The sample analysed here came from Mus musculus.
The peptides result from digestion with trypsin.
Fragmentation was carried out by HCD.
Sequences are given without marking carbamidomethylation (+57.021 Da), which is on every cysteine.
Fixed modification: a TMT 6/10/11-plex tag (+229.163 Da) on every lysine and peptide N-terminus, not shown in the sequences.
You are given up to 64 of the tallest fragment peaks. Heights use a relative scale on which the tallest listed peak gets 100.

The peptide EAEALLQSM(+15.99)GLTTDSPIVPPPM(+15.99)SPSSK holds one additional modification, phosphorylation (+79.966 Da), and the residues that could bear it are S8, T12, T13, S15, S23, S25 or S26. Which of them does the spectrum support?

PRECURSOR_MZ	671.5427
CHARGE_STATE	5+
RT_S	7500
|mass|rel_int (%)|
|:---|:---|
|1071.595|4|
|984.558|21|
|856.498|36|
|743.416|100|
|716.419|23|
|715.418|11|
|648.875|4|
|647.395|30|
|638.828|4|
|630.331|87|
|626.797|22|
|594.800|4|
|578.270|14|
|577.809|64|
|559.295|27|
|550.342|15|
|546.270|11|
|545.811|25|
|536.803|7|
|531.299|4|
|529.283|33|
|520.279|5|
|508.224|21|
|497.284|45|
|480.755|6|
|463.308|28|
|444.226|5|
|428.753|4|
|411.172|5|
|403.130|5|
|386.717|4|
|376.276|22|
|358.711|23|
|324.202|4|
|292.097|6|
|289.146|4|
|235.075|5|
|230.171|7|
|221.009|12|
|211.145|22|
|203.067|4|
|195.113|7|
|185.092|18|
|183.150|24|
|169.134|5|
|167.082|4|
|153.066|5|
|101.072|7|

y4^2 at 324.202, y3 at 550.342 and y4 at 647.395 can be matched with the modification on S23, but not with it on S25. Take y2 at 463.308, y3 at 550.342 and y4 at 647.395: this evidence fits S23 and not S26. S23 fits y8^2 at 578.270 and y9^2 at 626.797; the alternative, S15, fails to. With the modification at S23, the peptide reads EAEALLQSM(+15.99)GLTTDSPIVPPPM(+15.99)S(+79.97)PSSK.

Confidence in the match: 0.99
Marked peaks:
ion	m/z
b5	743.42
b4	630.33
y9-H3PO4^2	577.81
b6	856.50
y8-H3PO4^2	529.28
y4	647.40
y2	463.31
b3	559.30
PI-CO internal	183.15
y5-H3PO4	716.42
y5-H3PO4^2	358.71
y9^2	626.80
PI internal	211.15
y1	376.28
b7	984.56
SP internal	185.09
y3	550.34
y8^2	578.27
y8-CH4SO^2	546.27
a5	715.42
intact tag	230.17
PP internal	195.11
imm. Q	101.07
y7-H3PO4^2	480.76
SM(+15.99)G internal	292.10
SM(+15.99) internal	235.08
b8	1071.60
a3	531.30
y9-CH4SO^2	594.80
DS internal	203.07
y4^2	324.20
SP-H2O internal	167.08